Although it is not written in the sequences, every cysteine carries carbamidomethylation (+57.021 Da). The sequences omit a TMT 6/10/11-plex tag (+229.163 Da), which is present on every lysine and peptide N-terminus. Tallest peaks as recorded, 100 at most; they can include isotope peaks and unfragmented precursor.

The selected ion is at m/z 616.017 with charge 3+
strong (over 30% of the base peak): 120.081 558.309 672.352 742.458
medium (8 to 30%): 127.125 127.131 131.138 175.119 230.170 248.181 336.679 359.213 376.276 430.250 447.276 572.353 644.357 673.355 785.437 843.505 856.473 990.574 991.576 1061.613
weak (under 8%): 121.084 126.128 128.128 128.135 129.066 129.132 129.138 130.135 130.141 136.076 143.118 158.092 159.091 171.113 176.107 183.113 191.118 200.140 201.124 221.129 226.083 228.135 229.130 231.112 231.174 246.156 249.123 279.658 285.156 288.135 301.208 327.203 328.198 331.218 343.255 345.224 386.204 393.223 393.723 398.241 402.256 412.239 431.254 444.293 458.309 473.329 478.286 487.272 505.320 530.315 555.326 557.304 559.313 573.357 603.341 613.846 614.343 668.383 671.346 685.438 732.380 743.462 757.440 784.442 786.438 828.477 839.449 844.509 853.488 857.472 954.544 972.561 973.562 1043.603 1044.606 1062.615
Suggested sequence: EAQNLAFTGLNLVAR
How sure: 0.99
Formula: C79[13C]4H137N22[15N]O24; Theoretical neutral mass: 1845.0311 Da; Matched intensity: 84%; Backbone bonds with an ion: 14 of 14; Protein's organism: Homo sapiens; Measured neutral mass: 1845.029 Da; Residues the ladder does not order: none
Peak labels: imm. F at 120.081, imm. F 13C at 121.084, reporter ion at 126.128, reporter ion at 127.125, reporter ion at 127.131, reporter ion at 128.128, reporter ion at 128.135, reporter ion at 129.132, reporter ion at 129.138, reporter ion at 130.135, reporter ion at 130.141, reporter ion at 131.138, int. GL-CO at 143.118, y1-NH3 at 158.092, int. GL at 171.113, y1 at 175.119, int. NL-CO at 200.140, int. FT-CO at 221.129, int. NL at 228.135, y2-NH3 at 229.130, intact tag at 230.170, int. FT-H2O at 231.112, intact tag 13C at 231.174, y2 at 246.156, int. FT at 249.123, int. GLN at 285.156, int. NLV at 327.203, y3-NH3 at 328.198, a1 at 331.218, y3 at 345.224, b1 at 359.213, int. TGLN at 386.204, int. GLNL at 398.241, a2 at 402.256, b2-H2O at 412.239, b2 at 430.250, b2 13C at 431.254, y4 at 458.309, a3 at 530.315, y5-NH3 at 555.326, b3 at 558.309, b3 13C at 559.313, y5 at 572.353, y5 13C at 573.357, a4 at 644.357, b4 at 672.352, b4 13C at 673.355, y6 at 685.438, y7 at 742.458, y7 13C at 743.462, a5 at 757.440, b5 at 785.437, b5 13C at 786.438, a6 at 828.477, b6-NH3 at 839.449, y8 at 843.505, y8 13C at 844.509, b6 at 856.473, b6 13C at 857.472, y9-H2O at 972.561, y9-H2O 13C at 973.562, y9 at 990.574, y9 13C at 991.576, y10-H2O at 1043.603, y10-H2O 13C at 1044.606, y10 at 1061.613, y10 13C at 1062.615

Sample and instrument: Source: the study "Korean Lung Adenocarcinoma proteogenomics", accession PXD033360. Taxon: Homo sapiens. Recorded for this sample: material: lung tissue; clinical group: never-smoker lung adenocarcinoma without EGFR or ALK alteration; extract: tryptic peptides, high-pH reversed-phase fraction, global proteome; fraction: 6. Cleavage enzyme: trypsin. Which instrument and fragmentation? Q Exactive and HCD.